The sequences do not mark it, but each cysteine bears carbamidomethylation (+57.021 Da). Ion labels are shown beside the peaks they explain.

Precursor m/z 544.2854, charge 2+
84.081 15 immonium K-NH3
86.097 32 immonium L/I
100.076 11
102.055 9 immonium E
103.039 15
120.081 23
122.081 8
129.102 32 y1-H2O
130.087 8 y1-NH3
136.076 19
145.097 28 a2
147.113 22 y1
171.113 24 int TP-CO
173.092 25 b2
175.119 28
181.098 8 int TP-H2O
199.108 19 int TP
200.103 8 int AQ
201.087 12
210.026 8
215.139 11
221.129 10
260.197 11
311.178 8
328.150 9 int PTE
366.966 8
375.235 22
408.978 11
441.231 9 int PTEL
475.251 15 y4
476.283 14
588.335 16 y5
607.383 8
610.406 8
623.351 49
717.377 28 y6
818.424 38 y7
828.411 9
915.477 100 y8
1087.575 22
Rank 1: ATPTELAQEK
How sure: high
Molecular formula: C46H78N12O18 | Calculated monoisotopic mass: 1086.5557 Da | Mass error: +0.5 ppm | Bonds covered: 6 of 9 | Protein: ADP-ribosylation factor guanine nucleotide-exchange factor SEC7 (SEC7, P11075) | Position in protein: 1239-1248 | Taxon: Saccharomyces cerevisiae

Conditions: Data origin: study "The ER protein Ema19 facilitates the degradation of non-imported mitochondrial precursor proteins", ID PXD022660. The study covers Chlamydomonas reinhardtii and Saccharomyces cerevisiae. Protein cleavage by trypsin. Spectra from Q Exactive HF. The peak lists were processed by MaxQuant, which moves fragments of known charge to their 1+ m/z.